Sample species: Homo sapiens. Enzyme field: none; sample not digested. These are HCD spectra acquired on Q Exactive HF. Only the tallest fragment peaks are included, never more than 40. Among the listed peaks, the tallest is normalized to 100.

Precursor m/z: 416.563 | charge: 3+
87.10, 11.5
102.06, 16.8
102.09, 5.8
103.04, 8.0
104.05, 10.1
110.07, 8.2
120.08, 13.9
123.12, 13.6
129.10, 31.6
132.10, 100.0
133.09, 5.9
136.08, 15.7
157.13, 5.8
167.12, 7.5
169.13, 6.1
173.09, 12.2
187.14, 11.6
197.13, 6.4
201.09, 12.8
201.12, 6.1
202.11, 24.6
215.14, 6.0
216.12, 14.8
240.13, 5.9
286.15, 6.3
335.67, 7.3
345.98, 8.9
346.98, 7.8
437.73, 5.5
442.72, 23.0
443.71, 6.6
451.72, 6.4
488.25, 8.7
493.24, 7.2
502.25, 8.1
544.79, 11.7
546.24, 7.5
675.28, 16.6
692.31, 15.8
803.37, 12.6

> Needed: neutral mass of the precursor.
1246.667 Da; that is (m/z − 1.00728) times 3.

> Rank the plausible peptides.
REMEEKVTLL
How sure: very high, 99%

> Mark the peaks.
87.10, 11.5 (none)
102.06, 16.8 (Imm-E)
102.09, 5.8 (none)
103.04, 8.0 (none)
104.05, 10.1 (Imm-M)
110.07, 8.2 (none)
120.08, 13.9 (none)
123.12, 13.6 (none)
129.10, 31.6 (none)
132.10, 100.0 (y1)
133.09, 5.9 (none)
136.08, 15.7 (none)
157.13, 5.8 (none)
167.12, 7.5 (none)
169.13, 6.1 (none)
173.09, 12.2 (none)
187.14, 11.6 (none)
197.13, 6.4 (none)
201.09, 12.8 (none)
201.12, 6.1 (none)
202.11, 24.6 (none)
215.14, 6.0 (none)
216.12, 14.8 (none)
240.13, 5.9 (none)
286.15, 6.3 (b2)
335.67, 7.3 (none)
345.98, 8.9 (none)
346.98, 7.8 (none)
437.73, 5.5 (none)
442.72, 23.0 (b7-H2O++)
443.71, 6.6 (none)
451.72, 6.4 (b7++)
488.25, 8.7 (none)
493.24, 7.2 (b8-H2O++)
502.25, 8.1 (b8++)
544.79, 11.7 (none)
546.24, 7.5 (b4)
675.28, 16.6 (b5)
692.31, 15.8 (none)
803.37, 12.6 (b6)

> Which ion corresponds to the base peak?
The signal at m/z 132.10 corresponds to y1, namely the last residue (L), charge 1+.

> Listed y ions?
y1.

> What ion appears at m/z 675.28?
The signal at m/z 675.28 corresponds to b5, namely the first 5 residues (REMEE), charge 1+.